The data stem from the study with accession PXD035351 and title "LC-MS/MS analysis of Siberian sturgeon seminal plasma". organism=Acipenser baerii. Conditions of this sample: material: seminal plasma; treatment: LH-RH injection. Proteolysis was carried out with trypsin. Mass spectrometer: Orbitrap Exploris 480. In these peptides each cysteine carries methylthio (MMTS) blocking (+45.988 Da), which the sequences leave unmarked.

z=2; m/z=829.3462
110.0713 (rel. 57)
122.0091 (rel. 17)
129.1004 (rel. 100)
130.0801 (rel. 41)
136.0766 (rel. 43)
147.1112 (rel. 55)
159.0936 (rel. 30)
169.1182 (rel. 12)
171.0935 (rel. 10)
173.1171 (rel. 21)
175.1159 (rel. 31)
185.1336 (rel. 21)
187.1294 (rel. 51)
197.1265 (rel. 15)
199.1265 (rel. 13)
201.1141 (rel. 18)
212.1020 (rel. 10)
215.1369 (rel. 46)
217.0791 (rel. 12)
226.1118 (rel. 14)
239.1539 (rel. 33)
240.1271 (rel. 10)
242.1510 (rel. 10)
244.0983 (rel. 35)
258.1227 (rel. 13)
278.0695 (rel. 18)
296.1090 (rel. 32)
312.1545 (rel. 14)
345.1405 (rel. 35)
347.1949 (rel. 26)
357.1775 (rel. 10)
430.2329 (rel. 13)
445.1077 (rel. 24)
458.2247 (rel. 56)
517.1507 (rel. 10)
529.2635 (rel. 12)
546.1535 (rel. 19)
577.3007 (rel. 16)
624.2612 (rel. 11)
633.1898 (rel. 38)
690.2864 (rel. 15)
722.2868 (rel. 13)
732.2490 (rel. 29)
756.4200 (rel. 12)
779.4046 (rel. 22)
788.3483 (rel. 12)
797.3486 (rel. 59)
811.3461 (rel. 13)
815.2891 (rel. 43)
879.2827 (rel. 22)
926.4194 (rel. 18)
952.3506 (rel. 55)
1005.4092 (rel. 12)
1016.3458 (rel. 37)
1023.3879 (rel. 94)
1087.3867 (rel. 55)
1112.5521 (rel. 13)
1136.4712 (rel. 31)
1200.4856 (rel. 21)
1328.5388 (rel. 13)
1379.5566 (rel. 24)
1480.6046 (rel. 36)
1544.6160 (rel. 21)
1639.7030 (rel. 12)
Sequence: ITDQIAHM(ox)VSTCCK
Confidence in the match: near certain
Mods: oxidation on M8
Calculated monoisotopic mass: 1656.6802 Da
Intensity explained: 59%
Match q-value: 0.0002
Measured neutral mass: 1656.678 Da
Order not shown by the fragments: none
Ion assignments: 1023.3879 = y9-CH4SO+; 797.3486 = p-CH4SO++; 110.0713 = imm(H); 458.2247 = b4+; 952.3506 = y8-CH4SO+; 147.1112 = y1+; 1087.3867 = y9+; 215.1369 = b2+; 815.2891 = y7-CH4SO+; 633.1898 = y5+; 1016.3458 = y8+; 1480.6046 = y13-CH4SO+; 345.1405 = internal TDQ; 296.1090 = y2+; 1136.4712 = y10-CH4SO+; 732.2490 = y6+; 1379.5566 = y12-CH4SO+; 445.1077 = y3+; 879.2827 = y7+; 779.4046 = b7+; 1544.6160 = y13+; 1200.4856 = y10+; 546.1535 = y4+; 197.1265 = b2-H2O+; 690.2864 = y12-CH4SO++; 312.1545 = b3-H2O+; 1112.5521 = b10+; 722.2868 = y12++; 1328.5388 = y11+; 430.2329 = a4+; 357.1775 = internal DQI